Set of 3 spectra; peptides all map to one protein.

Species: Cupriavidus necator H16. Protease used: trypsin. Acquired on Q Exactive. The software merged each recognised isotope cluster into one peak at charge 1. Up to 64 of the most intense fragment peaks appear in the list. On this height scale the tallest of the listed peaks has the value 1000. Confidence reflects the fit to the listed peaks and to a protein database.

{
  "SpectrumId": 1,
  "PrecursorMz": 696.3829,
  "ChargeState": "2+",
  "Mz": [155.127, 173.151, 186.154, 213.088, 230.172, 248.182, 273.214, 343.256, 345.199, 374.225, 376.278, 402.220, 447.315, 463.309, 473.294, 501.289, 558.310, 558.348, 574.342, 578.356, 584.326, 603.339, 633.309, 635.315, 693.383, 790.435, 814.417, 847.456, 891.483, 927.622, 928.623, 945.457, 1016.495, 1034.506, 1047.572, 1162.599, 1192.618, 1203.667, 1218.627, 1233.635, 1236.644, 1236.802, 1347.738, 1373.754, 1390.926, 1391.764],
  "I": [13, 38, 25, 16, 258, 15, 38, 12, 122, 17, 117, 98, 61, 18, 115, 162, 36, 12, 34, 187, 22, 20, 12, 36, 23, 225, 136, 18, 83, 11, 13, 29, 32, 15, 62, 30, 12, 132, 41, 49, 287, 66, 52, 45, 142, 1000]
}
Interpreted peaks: tag ion at 230.172; b1 at 345.199; a2 at 374.225; y1 at 376.278; b2 at 402.220; y2 at 447.315; a3 at 473.294; b3 at 501.289; y3 at 578.356; b4-H2O at 584.326; y4 at 693.383; y5 at 790.435; b6 at 814.417; y6 at 891.483; b7 at 945.457; b8 at 1016.495; y8 at 1047.572; precursor at 1391.764
Putative IDs:
1. (tmt)-DGVTPDMAK(tmt) (confident, 99%)

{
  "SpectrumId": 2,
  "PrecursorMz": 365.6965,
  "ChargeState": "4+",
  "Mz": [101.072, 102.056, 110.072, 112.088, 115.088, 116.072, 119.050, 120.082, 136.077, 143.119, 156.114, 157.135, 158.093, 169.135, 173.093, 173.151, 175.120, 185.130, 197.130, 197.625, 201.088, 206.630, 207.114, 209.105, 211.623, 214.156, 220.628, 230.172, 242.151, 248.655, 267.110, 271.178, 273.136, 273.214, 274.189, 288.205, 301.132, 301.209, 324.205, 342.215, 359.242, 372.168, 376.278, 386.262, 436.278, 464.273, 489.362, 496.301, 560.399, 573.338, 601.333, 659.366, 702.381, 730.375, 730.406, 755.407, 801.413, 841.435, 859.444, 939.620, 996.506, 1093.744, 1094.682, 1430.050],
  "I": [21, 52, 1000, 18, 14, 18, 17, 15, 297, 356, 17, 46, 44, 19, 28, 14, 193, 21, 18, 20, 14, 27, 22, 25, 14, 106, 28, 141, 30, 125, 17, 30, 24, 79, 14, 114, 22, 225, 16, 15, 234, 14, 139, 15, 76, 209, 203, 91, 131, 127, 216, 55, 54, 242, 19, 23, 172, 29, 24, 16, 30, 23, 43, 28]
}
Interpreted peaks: Imm-E at 102.056; Imm-H at 110.072; Imm-R-NH3 at 112.088; Imm-Y at 136.077; internal AL-CO at 157.135; y1-NH3 at 158.093; internal EA-CO at 173.093; y1 at 175.120; internal AL at 185.130; internal EA at 201.088; internal HA at 209.105; tag ion at 230.172; y4++ at 248.655; internal HE at 267.110; y2-NH3 at 271.178; internal YH-CO at 273.136; a1 at 273.214; y2 at 288.205; internal YH at 301.132; b1 at 301.209; y3-NH3 at 342.215; y3 at 359.242; internal AYH at 372.168; a2 at 436.278; b2 at 464.273; y4 at 496.301; a3 at 573.338; b3 at 601.333; y5 at 659.366; a4 at 702.381; b4 at 730.375; y6 at 730.406; b5 at 801.413; y7-H2O at 841.435; y7 at 859.444; y8 at 996.506
Putative IDs:
1. (tmt)-AYHEAYHALR (confident, 99%)

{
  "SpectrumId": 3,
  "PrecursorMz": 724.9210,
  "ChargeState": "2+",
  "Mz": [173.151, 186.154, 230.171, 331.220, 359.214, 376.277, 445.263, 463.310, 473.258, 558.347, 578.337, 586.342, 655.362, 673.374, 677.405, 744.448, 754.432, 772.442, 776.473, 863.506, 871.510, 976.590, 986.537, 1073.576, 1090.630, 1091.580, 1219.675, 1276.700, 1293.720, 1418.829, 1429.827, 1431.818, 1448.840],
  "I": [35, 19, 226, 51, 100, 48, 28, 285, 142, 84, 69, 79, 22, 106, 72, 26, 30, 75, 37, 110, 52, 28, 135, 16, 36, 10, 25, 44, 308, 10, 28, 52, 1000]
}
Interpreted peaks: tag ion at 230.171; a1 at 331.220; b1 at 359.214; y1 at 376.277; a2 at 445.263; y2 at 463.310; b2 at 473.258; a3 at 558.347; y3 at 578.337; b3 at 586.342; b4-H2O at 655.362; b4 at 673.374; y4 at 677.405; a5 at 744.448; b5-H2O at 754.432; b5 at 772.442; y5 at 776.473; y6 at 863.506; b6 at 871.510; y7 at 976.590; b7 at 986.537; b8 at 1073.576; y8 at 1090.630; precursor at 1448.840
Putative IDs:
1. (tmt)-ENISVVDSK(tmt) (confident, 99%)

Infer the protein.
Malic enzyme (NADP) (maeB, Q0KCX7).

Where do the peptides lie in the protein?
ENISVVDSK (230-238), AYHEAYHALR (524-533), DGVTPDMAK (536-544).

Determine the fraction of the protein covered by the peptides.
covered=28; length=773 residues; coverage=4%